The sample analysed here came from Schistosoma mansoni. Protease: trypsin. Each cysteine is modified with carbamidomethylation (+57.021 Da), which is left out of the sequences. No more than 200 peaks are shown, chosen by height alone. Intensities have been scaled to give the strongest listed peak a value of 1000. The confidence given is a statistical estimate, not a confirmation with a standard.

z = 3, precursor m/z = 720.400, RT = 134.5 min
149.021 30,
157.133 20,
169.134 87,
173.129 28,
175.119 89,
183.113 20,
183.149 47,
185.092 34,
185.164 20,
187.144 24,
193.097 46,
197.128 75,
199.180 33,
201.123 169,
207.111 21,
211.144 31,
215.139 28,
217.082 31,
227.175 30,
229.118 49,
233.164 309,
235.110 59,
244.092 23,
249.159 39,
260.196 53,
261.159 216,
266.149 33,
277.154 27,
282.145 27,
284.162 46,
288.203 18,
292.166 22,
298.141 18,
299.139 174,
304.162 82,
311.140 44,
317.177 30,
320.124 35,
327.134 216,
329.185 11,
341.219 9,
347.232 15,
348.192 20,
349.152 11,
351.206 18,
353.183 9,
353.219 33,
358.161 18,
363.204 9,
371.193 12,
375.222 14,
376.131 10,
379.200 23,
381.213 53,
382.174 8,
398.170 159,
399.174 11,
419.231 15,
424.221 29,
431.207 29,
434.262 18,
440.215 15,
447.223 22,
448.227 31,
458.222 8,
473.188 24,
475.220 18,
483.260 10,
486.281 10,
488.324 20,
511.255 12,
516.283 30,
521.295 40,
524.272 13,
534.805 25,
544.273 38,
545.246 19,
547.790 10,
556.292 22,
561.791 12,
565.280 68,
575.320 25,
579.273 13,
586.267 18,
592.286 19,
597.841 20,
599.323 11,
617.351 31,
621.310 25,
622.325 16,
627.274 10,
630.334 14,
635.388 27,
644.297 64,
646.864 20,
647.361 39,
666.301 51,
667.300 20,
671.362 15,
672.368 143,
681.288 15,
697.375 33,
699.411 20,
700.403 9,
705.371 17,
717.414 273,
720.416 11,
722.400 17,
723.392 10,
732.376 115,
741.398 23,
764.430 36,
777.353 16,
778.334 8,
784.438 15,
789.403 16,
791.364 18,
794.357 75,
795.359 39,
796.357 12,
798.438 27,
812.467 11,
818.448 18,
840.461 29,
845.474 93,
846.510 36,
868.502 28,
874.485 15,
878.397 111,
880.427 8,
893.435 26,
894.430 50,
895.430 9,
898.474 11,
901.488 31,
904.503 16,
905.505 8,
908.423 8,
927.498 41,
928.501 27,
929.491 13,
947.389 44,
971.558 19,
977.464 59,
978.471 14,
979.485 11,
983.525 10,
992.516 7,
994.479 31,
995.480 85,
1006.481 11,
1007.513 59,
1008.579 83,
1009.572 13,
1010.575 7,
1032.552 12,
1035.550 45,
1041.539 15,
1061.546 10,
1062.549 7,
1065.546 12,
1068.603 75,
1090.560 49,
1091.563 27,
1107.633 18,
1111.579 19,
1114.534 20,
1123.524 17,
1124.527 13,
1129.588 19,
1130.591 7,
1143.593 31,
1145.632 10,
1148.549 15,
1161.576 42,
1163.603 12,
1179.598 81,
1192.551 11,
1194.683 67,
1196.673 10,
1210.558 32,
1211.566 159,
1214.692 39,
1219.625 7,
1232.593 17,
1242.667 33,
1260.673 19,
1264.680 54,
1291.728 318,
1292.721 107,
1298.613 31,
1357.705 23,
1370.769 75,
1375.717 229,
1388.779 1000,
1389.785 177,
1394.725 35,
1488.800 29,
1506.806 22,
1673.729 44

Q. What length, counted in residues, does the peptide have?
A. Its length is 19 residues.

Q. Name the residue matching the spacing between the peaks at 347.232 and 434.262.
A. Peak-to-peak difference 87.030; matches serine (S), residue mass 87.032.

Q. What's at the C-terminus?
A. K, that is, lysine.

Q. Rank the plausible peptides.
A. IFYYAIPPSVYKPVSSSIK
Match confidence: 0.99

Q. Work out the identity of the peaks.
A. [(233.164, "a2"), (260.196, "y2"), (261.159, "b2"), (266.149, "internal PSV-H2O"), (282.145, "internal PPS"), (284.162, "internal PSV"), (347.232, "y3"), (348.192, "internal YAI"), (371.193, "internal PVSS"), (381.213, "internal PPSV"), (398.170, "internal YYA"), (399.174, "internal YYA M+1"), (424.221, "b3"), (434.262, "y4"), (447.223, "internal PSVY"), (458.222, "internal PVSSS"), (511.255, "internal YYAI"), (521.295, "y5"), (575.320, "internal PSVYK"), (597.841, "y11^2"), (672.368, "internal PPSVYK"), (699.411, "y7-H2O"), (717.414, "y7"), (868.502, "y16^2"), (898.474, "b16-NH3^2"), (1008.579, "y9"), (1107.633, "y10"), (1194.683, "y11"), (1291.728, "y12"), (1292.721, "y12 M+1"), (1370.769, "y13-H2O"), (1388.779, "y13"), (1389.785, "y13 M+1")]

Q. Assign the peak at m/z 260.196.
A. It is y2 at m/z 260.196: the last 2 residues (IK), charge 1+.

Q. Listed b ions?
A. b2 and b3.

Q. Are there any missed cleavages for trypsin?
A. Missed sites: 0.